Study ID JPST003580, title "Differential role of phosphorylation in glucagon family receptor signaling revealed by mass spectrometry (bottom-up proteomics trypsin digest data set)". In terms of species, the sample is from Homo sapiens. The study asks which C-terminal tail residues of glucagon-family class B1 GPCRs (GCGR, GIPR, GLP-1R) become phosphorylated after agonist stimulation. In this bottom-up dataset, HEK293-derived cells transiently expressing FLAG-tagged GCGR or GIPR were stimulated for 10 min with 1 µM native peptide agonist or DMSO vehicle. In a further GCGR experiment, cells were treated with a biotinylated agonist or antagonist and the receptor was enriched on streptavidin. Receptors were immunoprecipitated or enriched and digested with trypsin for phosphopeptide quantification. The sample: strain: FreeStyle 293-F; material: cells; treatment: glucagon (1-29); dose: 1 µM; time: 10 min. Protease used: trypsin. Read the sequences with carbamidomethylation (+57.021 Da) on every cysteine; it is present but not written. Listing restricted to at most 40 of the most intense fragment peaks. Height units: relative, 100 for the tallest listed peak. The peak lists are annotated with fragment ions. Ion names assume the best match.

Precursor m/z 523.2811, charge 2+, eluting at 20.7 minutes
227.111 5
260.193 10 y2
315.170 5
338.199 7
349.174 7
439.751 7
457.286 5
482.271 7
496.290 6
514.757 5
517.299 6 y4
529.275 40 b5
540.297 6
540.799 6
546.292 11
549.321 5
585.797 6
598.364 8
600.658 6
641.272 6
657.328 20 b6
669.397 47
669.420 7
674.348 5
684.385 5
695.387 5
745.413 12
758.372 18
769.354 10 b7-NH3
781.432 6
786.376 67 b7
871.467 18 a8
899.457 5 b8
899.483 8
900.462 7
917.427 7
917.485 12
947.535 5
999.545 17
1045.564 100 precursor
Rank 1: DRLGSQELK
ID confidence: probable
Formula: C43H76N14O16 | Calculated monoisotopic mass: 1044.5564 Da | Share of listed intensity explained: 51% | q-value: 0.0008 | Organism: Homo sapiens | Neutral mass: 1044.548 Da | Order not fixed by the main ion series: D1-S5